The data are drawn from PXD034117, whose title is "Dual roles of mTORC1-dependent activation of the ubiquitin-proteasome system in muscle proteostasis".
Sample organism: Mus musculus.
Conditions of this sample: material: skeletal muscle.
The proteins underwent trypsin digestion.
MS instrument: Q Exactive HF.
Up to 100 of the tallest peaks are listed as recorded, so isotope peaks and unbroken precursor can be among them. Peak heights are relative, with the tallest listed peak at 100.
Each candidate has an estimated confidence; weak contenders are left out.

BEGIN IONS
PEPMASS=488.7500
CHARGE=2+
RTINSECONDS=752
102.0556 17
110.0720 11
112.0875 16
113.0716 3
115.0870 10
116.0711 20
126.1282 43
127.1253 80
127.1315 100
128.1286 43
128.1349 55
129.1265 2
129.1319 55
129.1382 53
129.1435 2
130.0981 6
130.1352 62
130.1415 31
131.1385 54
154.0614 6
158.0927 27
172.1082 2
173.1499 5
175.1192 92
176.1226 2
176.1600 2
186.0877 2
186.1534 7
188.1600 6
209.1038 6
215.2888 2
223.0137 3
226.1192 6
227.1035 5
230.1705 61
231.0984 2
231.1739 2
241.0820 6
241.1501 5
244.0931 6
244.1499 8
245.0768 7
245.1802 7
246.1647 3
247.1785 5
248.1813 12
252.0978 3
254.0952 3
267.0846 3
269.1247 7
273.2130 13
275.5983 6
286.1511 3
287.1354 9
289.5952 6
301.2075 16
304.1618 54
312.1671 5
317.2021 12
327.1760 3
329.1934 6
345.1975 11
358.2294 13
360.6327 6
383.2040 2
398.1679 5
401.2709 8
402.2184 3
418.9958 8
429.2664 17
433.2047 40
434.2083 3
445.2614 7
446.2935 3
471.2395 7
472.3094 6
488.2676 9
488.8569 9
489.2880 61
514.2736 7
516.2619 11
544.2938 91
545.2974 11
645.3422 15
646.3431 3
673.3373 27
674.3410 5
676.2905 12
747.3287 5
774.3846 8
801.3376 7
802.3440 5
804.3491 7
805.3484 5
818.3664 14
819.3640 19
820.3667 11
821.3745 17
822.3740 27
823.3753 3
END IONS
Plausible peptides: {"[TMT6plex]-AGADEER": "99%"}
Modified residues: a TMT 6/10/11-plex tag on the N-terminus | Elemental formula: C36[13C]4H66N11[15N]O16 | Monoisotopic mass: 975.4824 Da | Mass error: +3.1 ppm | Explained intensity: 70% | Cleavages seen: 6 of 6 | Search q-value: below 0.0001 | Organism: Mus musculus | Order not shown by the fragments: none
Marked peaks: y1 175.1192 | y2 304.1618 | y3 433.2047 | y6 676.2905 | b1 301.2075 | b2 358.2294 | b3 429.2664 | b4 544.2938 | b5 673.3373 | y1-NH3 158.0927 | y2-H2O 286.1511 | y2-NH3 287.1354 | a1 273.2130 | a3 401.2709 | a5 645.3422 | int. GAD 244.0931 | int. DE 245.0768 | imm. E 102.0556 | imm. R-NH3 112.0875 | intact tag 230.1705 | reporter 126.1282 | reporter 127.1253 | reporter 127.1315 | reporter 128.1286 | reporter 128.1349 | reporter 129.1265 | reporter 129.1319 | reporter 129.1382 | reporter 129.1435 | reporter 130.1352 | reporter 130.1415 | reporter 131.1385 | y1 M+1 176.1226 | intact tag M+1 231.1739 | y3 M+1 434.2083 | b4 M+1 545.2974 | a5 M+1 646.3431 | b5 M+1 674.3410